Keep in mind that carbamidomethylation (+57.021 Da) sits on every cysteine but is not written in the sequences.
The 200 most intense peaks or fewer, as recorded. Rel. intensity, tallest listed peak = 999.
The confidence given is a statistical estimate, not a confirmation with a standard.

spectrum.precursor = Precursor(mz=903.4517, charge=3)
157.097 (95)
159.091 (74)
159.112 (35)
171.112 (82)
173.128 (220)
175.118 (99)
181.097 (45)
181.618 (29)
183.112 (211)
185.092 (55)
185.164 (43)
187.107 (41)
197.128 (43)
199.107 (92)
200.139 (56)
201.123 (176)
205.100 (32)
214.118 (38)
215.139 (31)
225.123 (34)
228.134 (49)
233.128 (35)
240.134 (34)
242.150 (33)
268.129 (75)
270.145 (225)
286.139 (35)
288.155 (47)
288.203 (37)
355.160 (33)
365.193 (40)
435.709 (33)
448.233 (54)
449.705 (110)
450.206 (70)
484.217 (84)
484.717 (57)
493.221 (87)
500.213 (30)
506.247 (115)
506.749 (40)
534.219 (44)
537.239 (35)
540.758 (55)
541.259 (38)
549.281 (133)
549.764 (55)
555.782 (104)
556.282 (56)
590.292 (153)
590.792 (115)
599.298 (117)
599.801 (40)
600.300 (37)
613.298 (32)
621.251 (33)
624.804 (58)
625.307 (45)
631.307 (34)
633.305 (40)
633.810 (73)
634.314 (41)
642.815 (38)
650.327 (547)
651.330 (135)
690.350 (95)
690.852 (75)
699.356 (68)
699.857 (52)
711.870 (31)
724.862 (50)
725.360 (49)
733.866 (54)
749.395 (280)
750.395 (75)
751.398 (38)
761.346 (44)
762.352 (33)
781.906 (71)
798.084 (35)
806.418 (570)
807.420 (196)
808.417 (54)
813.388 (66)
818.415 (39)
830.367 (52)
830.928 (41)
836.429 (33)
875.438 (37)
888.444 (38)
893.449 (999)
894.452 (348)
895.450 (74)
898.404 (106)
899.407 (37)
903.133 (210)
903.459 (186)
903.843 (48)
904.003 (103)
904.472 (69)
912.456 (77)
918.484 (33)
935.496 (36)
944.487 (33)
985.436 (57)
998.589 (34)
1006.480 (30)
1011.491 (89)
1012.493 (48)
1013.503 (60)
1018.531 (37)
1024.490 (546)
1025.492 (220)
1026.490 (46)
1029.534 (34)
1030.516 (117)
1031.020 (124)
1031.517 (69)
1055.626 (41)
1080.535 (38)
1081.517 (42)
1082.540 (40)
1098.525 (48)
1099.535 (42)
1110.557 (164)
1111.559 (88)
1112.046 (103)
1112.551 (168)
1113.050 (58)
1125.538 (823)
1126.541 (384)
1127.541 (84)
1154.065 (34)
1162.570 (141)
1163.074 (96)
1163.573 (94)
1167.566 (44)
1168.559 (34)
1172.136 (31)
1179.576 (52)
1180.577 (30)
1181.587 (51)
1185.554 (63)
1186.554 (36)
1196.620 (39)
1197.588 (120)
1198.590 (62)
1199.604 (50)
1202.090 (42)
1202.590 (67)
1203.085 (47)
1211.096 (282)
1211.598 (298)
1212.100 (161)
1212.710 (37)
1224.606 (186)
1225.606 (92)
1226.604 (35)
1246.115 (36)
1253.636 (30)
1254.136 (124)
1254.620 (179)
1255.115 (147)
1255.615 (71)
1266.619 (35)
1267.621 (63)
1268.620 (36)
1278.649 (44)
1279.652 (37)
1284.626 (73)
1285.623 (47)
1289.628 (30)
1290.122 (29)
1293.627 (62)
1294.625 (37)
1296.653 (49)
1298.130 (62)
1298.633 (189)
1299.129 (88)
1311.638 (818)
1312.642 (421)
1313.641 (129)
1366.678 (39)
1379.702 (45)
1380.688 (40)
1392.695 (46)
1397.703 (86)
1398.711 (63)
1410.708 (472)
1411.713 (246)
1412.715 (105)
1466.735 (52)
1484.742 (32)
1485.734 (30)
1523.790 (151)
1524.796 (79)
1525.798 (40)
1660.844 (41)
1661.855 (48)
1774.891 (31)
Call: LSSPTYGDLNHLVSVTMSGVTTCLR
Chance of being right: 99%
Elemental formula: C115H190N32O39S2
Theoretical neutral mass: 2707.3309 Da
Precursor mass error: +0.9 ppm
Bond coverage: 23 of 24
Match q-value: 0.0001
Neutral mass: 2707.333 Da
Order not shown by the fragments: G7-D8
Fragment assignments: 175.118 (y(1)), 288.203 (y(2)), 448.233 (y(3)), 549.281 (y(4)), 650.327 (y(5)), 749.395 (y(6)), 806.418 (y(7)), 893.449 (y(8)), 1024.490 (y(9)), 1125.538 (y(10)), 1224.606 (y(11)), 1311.638 (y(12)), 1410.708 (y(13)), 1523.790 (y(14)), 1660.844 (y(15)), 830.928 (y(15)++), 1774.891 (y(16)), 944.487 (y(17)++), 1030.516 (y(19)++), 1112.046 (y(20)++), 1162.570 (y(21)++), 1254.620 (y(23)++), 1298.130 (y(24)++), 201.123 (b(2)), 288.155 (b(3)), 1185.554 (b(11)), 1298.633 (b(12)), 1397.703 (b(13)), 699.356 (b(13)++), 1484.742 (b(14)), 1080.535 (b(21)++), 1267.621 (b(24)++), 633.305 (y(5)-NH3), 875.438 (y(8)-H2O), 1006.480 (y(9)-H2O), 1293.627 (y(12)-H2O), 1392.695 (y(13)-H2O), 1154.065 (y(21)-NH3++), 1202.590 (y(22)-NH3++), 183.112 (b(2)-H2O), 270.145 (b(3)-H2O), 631.307 (b(6)-H2O), 1379.702 (b(13)-H2O), 1380.688 (b(13)-NH3), 690.350 (b(13)-H2O++), 1466.735 (b(14)-H2O), 733.866 (b(14)-H2O++), 173.128 (a(2)), 157.097 (int(GV)), 159.112 (int(VS-CO)), 171.112 (int(PT-CO)), 181.097 (int(PT-H2O)), 185.092 (int(SP)), 187.107 (int(VS)), 199.107 (int(PT)), 200.139 (int(LN-CO)), 228.134 (int(LN)), 268.129 (int(SPT-H2O)), 286.139 (int(SPT)), 365.193 (int(LNH)), 534.219 (int(PTYGD)), 651.330 (y(5) isotope), 690.852 (b(13)-H2O++ isotope), 699.857 (b(13)++ isotope), 750.395 (y(6) isotope), 751.398 (y(6) 2nd isotope), 807.420 (y(7) isotope), 808.417 (y(7) 2nd isotope), 894.452 (y(8) isotope), 895.450 (y(8) 2nd isotope), 1025.492 (y(9) isotope), 1026.490 (y(9) 2nd isotope), 1031.020 (y(19)++ isotope), 1031.517 (y(19)++ 2nd isotope), 1112.551 (y(20)++ isotope), 1113.050 (y(20)++ 2nd isotope), 1126.541 (y(10) isotope), 1127.541 (y(10) 2nd isotope), 1163.074 (y(21)++ isotope), 1163.573 (y(21)++ 2nd isotope), 1186.554 (b(11) isotope), 1203.085 (y(22)-NH3++ isotope), 1225.606 (y(11) isotope), 1226.604 (y(11) 2nd isotope), 1255.115 (y(23)++ isotope), 1255.615 (y(23)++ 2nd isotope), 1294.625 (y(12)-H2O isotope), 1312.642 (y(12) isotope), 1313.641 (y(12) 2nd isotope), 1398.711 (b(13) isotope), 1411.713 (y(13) isotope), 1412.715 (y(13) 2nd isotope), 1485.734 (b(14) isotope), 1524.796 (y(14) isotope), 1525.798 (y(14) 2nd isotope), 1661.855 (y(15) isotope)

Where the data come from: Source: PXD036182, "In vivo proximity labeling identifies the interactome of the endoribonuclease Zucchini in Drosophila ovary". Organism: Drosophila melanogaster. Sample conditions: material: ovary; genotype: transgenic Zucchini-TurboID; treatment: bait: Zucchini-TurboID; extract: streptavidin-enriched biotinylated peptides. Protein digestion was performed with trypsin. Fragmentation was carried out by HCD, with Orbitrap Eclipse as the instrument.